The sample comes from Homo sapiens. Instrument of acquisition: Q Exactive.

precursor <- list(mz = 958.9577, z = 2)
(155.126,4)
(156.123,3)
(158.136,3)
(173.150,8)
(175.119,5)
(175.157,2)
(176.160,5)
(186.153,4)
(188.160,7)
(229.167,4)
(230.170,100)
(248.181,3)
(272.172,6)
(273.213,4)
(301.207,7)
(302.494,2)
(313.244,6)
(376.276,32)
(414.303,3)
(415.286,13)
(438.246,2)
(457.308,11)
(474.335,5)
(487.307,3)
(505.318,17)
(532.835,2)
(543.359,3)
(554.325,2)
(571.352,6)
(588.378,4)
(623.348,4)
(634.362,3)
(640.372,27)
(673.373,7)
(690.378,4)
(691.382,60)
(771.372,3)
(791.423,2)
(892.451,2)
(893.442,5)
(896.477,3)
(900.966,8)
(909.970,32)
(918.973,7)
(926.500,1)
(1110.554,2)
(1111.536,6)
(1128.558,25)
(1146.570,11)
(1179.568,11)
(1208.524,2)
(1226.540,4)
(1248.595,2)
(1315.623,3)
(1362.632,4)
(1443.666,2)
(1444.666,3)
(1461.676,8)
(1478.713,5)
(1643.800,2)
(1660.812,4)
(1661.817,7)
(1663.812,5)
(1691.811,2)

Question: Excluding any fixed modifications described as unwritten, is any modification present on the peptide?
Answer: Yes, report a TMT 6/10/11-plex tag on the N-terminus, phosphorylation on S4 and a TMT 6/10/11-plex tag on K13.

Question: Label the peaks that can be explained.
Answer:
376.276: y1 +K(tmt)
505.318: y2 +E
634.362: y3 +E
691.382: y4 +G
893.442: y6 +SD
1179.568: y9 +GTQ
301.207: b1 +(tmt)-A
457.308: b2 +R
571.352: b3 +N
1226.540: b9
487.307: y2-H2O
673.373: y4-H2O
1248.595: y10-H3PO4
1362.632: y11-H3PO4
554.325: b3-NH3
640.372: b4-H3PO4
926.500: b7-H3PO4
1128.558: b9-H3PO4
1208.524: b9-H2O
1443.666: b12-H3PO4
273.213: a1
543.359: a3
909.970: prec-H3PO4^2+
230.170: tag ion

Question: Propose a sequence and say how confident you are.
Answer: (tmt)-ARNS(ph)GTQSDGEEK(tmt)
Chance of being right: 95%

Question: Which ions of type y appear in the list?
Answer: y1, y2, y3, y4, y6 and y9.

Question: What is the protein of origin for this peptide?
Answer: LLGL scribble cell polarity complex component 2 (LLGL2, Q6P1M3), residues 958 to 970.

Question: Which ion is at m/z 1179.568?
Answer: The ion y9 gives the peak at m/z 1179.568; it corresponds to the last 9 residues (GTQSDGEEK), charge 1+.